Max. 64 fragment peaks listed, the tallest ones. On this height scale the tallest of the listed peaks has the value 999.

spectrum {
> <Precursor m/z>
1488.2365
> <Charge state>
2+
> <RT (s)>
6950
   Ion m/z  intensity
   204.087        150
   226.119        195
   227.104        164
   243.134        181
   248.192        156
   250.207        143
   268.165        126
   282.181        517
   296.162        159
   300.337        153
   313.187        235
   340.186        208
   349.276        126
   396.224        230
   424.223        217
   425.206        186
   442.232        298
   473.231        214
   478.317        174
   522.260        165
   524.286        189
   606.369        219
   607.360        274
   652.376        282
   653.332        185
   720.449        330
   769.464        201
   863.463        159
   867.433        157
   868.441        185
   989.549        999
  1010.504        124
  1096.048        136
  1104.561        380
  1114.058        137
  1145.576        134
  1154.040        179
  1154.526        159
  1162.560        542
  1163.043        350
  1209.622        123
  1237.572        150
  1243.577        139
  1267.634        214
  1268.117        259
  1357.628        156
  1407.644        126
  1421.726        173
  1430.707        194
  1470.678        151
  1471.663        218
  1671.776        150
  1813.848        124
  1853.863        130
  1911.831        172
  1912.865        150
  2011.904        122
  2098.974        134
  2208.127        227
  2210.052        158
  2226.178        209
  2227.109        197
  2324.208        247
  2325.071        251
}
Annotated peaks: 226.12 -> int. PQ, 227.10 -> int. EP, 243.13 -> int. LE, 250.21 -> y2+, 296.16 -> b3-NH3+, 313.19 -> b3+, 340.19 -> int. LEP, 349.28 -> y3+, 396.22 -> int. LPQG, 424.22 -> b4-H2O+, 425.21 -> b4-NH3+, 442.23 -> b4+, 478.32 -> y4+, 522.26 -> b5-NH3+, 524.29 -> int. PQGIQ, 607.36 -> y5+, 652.38 -> b6+, 653.33 -> int. PQGIQE, 720.45 -> y6+, 989.55 -> y9+, 1154.04 -> y21-NH3++, 1162.56 -> y21++, 1243.58 -> y11+, 1267.63 -> y23++, 1357.63 -> y12+, 1471.66 -> y13+, 1671.78 -> y15+, 1911.83 -> y17-NH3+, 2098.97 -> y19+, 2210.05 -> y20-NH3+
Proposed peptide: QALEPLPQGIQESLNNSS(ph)PGDLEEVVK(+4) - probable; QALEPLPQGIQESLNNS(ph)SPGDLEEVVK(+4) - unlikely
Same sequence; the site is what is uncertain.
PTMs: phosphorylation on S18 and a SILAC label on K27; Formula: C124H200[2H]4N33O49P; Calculated mass: 2974.4474 Da; Bonds covered: 14 of 26; Observed mass: 2974.458 Da; Order taken from the database: Q1-L3, P5-L6, P7-Q8, G9-E12, S13-L14, S17-S18, P19-D21, V26-K27

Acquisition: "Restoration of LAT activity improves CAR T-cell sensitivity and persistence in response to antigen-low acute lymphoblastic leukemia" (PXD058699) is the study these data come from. The sample was prepared from Homo sapiens. Experimental condition: strain: Jurkat (CD22BBz CAR clone) co-incubated with NALM6; material: cells; time: 15 min co-incubation; extract: phosphopeptides (TiO2 and Fe-NTA enrichment); fraction: high pH fraction 11. Proteins were cut into peptides with trypsin. The fragmentation method was HCD, and the measurements were made on Q Exactive HF-X.